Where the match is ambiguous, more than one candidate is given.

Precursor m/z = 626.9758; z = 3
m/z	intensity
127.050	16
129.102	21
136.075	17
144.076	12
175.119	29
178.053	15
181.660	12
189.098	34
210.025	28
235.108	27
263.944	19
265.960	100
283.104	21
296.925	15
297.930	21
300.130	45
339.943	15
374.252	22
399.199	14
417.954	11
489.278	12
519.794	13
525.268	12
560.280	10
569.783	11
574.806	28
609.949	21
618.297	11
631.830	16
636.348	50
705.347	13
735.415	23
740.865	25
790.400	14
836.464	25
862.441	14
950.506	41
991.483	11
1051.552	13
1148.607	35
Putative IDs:
- [Carbamidomethyl]-NQVAM[Oxidation]NPTNTVFDAKR, 0.70
Measured neutral mass: 1877.906 Da
Explained peaks:
- a1, 144.076
- y1, 175.119
- b2-NH3, 283.104
- b2, 300.130
- y3, 374.252
- b3, 399.199
- y4, 489.278
- y10(2+), 574.806
- y11(2+), 631.830
- y5, 636.348
- y12(2+), 705.347
- y6, 735.415
- y13(2+), 740.865
- y14(2+), 790.400
- y7, 836.464
- y8, 950.506
- y9, 1051.552
- y10, 1148.607

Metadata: Biological source: Mus musculus. Digestion enzyme: trypsin. The instrument in this experiment was Orbitrap Eclipse; ions were fragmented by HCD.